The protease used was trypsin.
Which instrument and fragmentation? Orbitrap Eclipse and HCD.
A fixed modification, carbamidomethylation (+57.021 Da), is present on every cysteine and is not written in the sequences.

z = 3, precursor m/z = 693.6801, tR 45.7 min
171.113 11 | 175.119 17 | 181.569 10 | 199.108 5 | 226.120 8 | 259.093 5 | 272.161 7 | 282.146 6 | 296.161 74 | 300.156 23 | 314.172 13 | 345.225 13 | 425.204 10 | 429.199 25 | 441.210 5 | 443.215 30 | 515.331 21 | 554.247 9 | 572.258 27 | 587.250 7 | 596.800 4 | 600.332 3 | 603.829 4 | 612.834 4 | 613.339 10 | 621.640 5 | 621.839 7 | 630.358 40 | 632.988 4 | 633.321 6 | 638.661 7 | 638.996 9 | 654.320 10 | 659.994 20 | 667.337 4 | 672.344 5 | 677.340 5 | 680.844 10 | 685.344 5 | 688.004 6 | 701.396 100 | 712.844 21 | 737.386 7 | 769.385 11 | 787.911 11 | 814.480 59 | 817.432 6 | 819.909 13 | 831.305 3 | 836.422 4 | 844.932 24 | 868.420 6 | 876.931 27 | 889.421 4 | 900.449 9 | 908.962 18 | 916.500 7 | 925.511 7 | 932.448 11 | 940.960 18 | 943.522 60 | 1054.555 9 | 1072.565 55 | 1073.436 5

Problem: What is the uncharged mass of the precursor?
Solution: It is 2078.018 Da, since (m/z − 1.00728) × 3 gives that value.

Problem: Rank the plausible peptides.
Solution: TPQNTITMFRPDK[Acetyl]NM[Oxidation]AR
Confidence: firm
Not ruled out: none close

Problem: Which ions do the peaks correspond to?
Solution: 171.113 a2, 175.119 y1, 199.108 b2, 441.210 b4, 596.800 y9++, 613.339 y5-CH4SO, 659.994 y16+++, 672.344 p-CH4SO+++, 677.340 y5, 680.844 y11-CH4SO++, 688.004 p-NH3+++, 712.844 y11++, 737.386 y12-CH4SO++, 769.385 y12++, 787.911 y13-CH4SO++, 819.909 y13++, 844.932 y14-CH4SO++, 868.420 y14-NH3++, 876.931 y14++, 889.421 y7, 908.962 y15-CH4SO++, 932.448 y15-NH3++, 940.960 y15++